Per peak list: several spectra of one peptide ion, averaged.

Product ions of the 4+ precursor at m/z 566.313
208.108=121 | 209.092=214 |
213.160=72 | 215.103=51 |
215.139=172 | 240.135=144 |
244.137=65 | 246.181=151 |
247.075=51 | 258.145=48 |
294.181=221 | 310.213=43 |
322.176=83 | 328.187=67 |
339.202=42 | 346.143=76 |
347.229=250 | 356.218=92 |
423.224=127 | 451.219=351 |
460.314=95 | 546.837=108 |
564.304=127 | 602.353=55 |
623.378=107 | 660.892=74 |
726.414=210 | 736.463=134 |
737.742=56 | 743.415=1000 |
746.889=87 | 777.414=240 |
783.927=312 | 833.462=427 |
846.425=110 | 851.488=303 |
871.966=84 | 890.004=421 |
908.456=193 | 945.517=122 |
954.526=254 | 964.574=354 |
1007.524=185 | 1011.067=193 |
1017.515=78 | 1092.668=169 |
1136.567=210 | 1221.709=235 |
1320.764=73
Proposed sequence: QPLELVDM(+15.99)VEKLDLYITVK (very high, 99%)
Modified residues: oxidation on M8
Elemental formula: C103H172N22O32S
Calculated monoisotopic mass: 2261.2229 Da
Share of listed intensity explained: 46%
Protein match: Small ribosomal subunit protein uS9 (rpsI, P0A7X3)
Residues: 50-68
Residues the ladder does not order: Q1-L3, E4-M8, V18-K19
Peaks accounted for:
- 246.181: y2
- 347.229: y3
- 460.314: y4
- 623.378: y5
- 736.463: y6
- 851.488: y7
- 964.574: y8
- 1092.668: y9
- 546.837: y9 2+
- 1221.709: y10
- 660.892: y11 2+
- 339.202: b3
- 602.353: y10-H2O 2+
- 208.108: b2-H2O
- 209.092: b2-NH3
- 322.176: b3-NH3
- 451.219: b4-NH3
- 564.304: b5-NH3
- 777.414: b7-H2O
- 213.160: internal LV
- 215.103: internal VD
- 215.139: internal IT
- 240.135: internal EK-H2O
- 258.145: internal EK
- 328.187: internal LVD
- 356.218: internal LEL

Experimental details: Sample origin: Escherichia coli. Fragmentation | HCD.